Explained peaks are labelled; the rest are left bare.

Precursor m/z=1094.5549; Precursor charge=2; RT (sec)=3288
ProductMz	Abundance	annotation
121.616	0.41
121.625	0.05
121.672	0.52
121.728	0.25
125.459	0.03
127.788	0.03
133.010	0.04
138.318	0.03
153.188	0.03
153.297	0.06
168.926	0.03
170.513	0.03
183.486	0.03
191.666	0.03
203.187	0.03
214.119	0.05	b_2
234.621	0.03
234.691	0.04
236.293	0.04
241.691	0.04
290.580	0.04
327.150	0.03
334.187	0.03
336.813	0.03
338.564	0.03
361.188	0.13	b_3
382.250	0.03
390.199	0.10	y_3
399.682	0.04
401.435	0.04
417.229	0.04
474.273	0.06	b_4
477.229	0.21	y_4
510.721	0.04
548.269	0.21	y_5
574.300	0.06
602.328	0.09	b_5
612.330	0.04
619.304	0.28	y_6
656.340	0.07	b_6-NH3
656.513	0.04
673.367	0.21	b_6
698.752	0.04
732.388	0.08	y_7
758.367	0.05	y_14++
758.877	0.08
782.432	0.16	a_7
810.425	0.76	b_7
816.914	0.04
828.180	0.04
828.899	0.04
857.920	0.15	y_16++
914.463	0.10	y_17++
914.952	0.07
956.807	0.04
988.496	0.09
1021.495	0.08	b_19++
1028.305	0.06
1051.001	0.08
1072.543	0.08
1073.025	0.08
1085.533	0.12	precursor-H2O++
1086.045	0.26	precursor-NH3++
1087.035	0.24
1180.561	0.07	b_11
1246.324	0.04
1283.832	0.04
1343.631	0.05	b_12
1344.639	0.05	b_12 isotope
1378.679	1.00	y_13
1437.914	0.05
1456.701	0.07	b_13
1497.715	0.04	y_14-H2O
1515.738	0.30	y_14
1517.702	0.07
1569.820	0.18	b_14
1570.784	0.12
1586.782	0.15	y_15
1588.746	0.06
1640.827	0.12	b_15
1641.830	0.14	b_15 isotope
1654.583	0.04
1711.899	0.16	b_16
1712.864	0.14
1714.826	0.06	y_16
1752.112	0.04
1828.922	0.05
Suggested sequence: VNFLQAHPSGEYLLAASNEK (prob. 99%)
Modified residues: none
Chemical formula: C98H150N26O31
Calculated monoisotopic mass: 2187.0960 Da
Error: -0.4 ppm
Matched intensity: 59%
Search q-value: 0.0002
Protein's organism: Schizosaccharomyces pombe

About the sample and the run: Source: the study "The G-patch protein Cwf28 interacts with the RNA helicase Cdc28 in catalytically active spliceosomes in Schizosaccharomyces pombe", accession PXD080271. Sample origin: Schizosaccharomyces pombe. Sample conditions: strain: h- cwf28-TAP::KanMX4; genotype: Cwf28 C-terminally TAP-tagged; material: tandem affinity purification eluate from cells; treatment: bait: Cwf28-TAP; medium: YE + 5S, 32 °C; extract: tandem affinity purification, tryptic digest. Digestion protease: trypsin. The mass spectrometer used was LTQ Orbitrap Elite, with HCD as the fragmentation method.